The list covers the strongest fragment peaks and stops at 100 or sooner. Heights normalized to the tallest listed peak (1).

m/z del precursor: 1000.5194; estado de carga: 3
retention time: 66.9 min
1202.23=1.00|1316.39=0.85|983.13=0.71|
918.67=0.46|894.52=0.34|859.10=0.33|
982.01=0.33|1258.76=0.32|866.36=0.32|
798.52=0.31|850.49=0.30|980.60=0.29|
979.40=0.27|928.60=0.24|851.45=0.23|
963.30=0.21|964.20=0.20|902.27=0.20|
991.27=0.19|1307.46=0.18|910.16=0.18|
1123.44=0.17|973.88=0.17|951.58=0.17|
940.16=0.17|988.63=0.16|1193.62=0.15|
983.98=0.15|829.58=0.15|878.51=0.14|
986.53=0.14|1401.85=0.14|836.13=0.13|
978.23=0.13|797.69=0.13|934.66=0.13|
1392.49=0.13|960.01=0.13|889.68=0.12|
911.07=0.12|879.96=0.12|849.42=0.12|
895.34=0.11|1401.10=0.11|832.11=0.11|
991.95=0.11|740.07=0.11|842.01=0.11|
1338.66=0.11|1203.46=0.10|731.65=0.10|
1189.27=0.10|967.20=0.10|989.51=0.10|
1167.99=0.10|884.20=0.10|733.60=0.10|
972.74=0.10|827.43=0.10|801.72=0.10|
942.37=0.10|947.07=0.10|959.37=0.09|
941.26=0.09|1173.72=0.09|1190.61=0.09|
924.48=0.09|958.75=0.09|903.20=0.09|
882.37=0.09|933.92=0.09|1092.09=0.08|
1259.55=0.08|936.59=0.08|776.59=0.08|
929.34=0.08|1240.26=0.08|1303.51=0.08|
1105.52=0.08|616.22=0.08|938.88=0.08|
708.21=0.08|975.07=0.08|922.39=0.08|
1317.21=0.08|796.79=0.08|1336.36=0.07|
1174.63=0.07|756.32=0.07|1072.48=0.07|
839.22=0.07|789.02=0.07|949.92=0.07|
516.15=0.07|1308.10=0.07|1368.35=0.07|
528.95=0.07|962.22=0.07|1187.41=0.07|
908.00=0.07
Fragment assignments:
1072.48	y22(2+)
1173.72	y24(2+)
1202.23	y25(2+)
1258.76	y26(2+)
1316.39	y27(2+)
1092.09	b23(2+)
936.59	y19(2+) or b20(2+)
Potential peptides:
#1 VVGIDLGTTNSAVAAMEGGKPTIVTNAEGAR (fairly confident)
Elemental formula: C126H215N37O45S
Cleavages seen: 6 of 30
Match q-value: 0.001
Residues whose order the peaks leave open: V1-I4, N10-I23, V24-R31

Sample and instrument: Proteins were digested with trypsin. Fragmented by CID. Fragment tolerance: 0.5 m/z.